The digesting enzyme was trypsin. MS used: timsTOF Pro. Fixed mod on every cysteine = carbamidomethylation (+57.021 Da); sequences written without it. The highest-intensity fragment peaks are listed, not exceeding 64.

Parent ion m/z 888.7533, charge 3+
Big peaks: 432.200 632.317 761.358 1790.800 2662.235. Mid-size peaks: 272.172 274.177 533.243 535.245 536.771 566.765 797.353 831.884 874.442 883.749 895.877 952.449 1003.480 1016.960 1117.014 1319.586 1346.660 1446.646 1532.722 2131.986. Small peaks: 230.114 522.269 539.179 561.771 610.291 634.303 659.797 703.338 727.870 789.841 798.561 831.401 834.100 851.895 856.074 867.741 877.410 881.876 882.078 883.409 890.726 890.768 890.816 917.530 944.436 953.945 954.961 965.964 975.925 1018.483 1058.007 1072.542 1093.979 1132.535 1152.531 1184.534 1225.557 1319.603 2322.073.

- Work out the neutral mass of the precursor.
  That works out to 2663.238 Da: (m/z − 1.00728) × 3.

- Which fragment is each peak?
  272.172 y2 +PR | 432.200 y3 +C | 533.243 y4 +T | 632.317 y5 +V | 761.358 y6 +E | 874.442 y7 +L | 1003.480 y8 +E | 1132.535 y9 +E | 566.765 y9++ | 659.797 y11++ +GE | 1446.646 y12 +Q | 797.353 y13++ +F | 975.925 y16++ +EDL | 2322.073 y19 +ENK | 1225.557 y20++ +Q | 1346.660 b11 | 1532.722 b13 +GE | 831.401 b14++ +E | 1790.800 b15 +E | 952.449 b16++ +L | 1016.960 b17++ +E | 2131.986 b18 +V | 1117.014 b19++ +T | 1152.531 y19-H2O++ | 1058.007 b18-NH3++

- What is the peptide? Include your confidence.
  TLQENKEDLFQGEEELEVTCPR
How sure: 99%

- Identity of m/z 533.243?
  m/z 533.243: y4, the last 4 residues (TCPR), charge 1+.

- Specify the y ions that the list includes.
  y2, y3, y4, y5, y6, y7, y8, y9, y11, y12, y13, y16, y19 and y20.